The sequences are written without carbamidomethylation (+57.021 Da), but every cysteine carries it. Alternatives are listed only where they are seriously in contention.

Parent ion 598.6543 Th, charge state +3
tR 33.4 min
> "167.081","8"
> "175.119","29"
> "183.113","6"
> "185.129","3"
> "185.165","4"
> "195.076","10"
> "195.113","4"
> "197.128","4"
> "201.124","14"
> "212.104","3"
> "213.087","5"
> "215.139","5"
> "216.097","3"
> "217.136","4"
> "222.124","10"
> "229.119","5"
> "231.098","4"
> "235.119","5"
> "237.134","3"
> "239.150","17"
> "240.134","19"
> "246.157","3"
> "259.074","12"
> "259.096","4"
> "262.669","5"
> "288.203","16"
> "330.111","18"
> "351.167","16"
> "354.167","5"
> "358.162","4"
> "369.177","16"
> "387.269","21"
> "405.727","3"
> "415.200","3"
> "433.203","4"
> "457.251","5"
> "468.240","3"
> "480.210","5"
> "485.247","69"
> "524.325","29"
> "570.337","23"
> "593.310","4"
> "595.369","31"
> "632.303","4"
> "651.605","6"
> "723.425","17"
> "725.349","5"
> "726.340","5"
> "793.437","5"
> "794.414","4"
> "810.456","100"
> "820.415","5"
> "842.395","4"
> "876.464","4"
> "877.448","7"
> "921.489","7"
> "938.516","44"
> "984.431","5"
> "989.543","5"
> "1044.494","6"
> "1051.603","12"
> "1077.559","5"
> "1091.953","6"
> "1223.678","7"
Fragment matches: 175.119 y1, 201.124 internal EV-CO, 216.097 internal QS, 229.119 internal EV, 237.134 internal HV, 239.150 b2-H2O, 240.134 b2-NH3, 262.669 y4²⁺, 288.203 y2, 358.162 internal EVE, 369.177 b3-NH3, 387.269 y3, 405.727 y7²⁺, 468.240 b4-NH3, 524.325 y4, 595.369 y5, 723.425 y6, 725.349 b6-H2O, 793.437 y7-NH3, 810.456 y7, 921.489 y8-NH3, 938.516 y8, 1051.603 y9
Suggested sequence: QKEVEELQSQAHVLR
Confidence: 99%
PTMs: none | Matched intensity: 56% | Cleavages seen: 9 of 14 | Neutral mass: 1792.941 Da

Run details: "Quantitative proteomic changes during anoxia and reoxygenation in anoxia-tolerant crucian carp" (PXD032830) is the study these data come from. Sample details: organism: Carassius carassius. The peptides come from proteins digested with trypsin. The mass spectrometer used for acquisition was Q Exactive.